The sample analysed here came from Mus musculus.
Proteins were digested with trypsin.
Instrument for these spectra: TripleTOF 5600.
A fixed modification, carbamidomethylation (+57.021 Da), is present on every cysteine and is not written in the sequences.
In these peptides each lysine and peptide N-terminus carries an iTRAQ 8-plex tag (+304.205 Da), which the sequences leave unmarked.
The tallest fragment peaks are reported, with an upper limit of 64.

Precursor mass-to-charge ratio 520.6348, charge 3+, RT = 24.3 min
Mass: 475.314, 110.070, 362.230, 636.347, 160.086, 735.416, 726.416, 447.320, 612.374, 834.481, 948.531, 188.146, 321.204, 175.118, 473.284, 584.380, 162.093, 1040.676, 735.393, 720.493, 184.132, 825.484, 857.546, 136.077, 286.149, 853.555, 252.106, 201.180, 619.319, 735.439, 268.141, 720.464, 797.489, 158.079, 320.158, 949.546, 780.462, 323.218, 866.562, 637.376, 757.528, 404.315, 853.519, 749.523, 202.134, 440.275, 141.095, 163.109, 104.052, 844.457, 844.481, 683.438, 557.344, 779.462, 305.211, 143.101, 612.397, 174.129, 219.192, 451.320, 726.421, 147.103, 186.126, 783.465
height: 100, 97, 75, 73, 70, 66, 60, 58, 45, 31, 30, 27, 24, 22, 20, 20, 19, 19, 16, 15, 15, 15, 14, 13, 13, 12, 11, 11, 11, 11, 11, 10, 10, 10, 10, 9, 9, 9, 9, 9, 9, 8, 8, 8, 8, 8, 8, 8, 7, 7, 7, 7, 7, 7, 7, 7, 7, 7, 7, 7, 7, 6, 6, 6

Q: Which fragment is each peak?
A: y1 = 175.118, y4 = 473.284, y5 = 636.347, y6 = 735.416, y7 = 834.481, y8 = 948.531, b1 = 362.230, b2 = 475.314, b3 = 612.374, b4 = 726.421, b5 = 825.484, y2-NH3 = 286.149, y5-NH3 = 619.319, a2 = 447.320, a3 = 584.380, a5 = 797.489, HN internal = 252.106, VYG internal = 320.158, imm H = 110.070, imm Y = 136.077, tag ion = 305.211

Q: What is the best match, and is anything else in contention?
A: {"GLHNVVYGIQR": 0.99}

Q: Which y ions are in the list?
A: y1, y4, y5, y6, y7 and y8.

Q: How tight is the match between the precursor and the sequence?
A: Theoretical m/z = 520.6368, thus error = -3.9 ppm.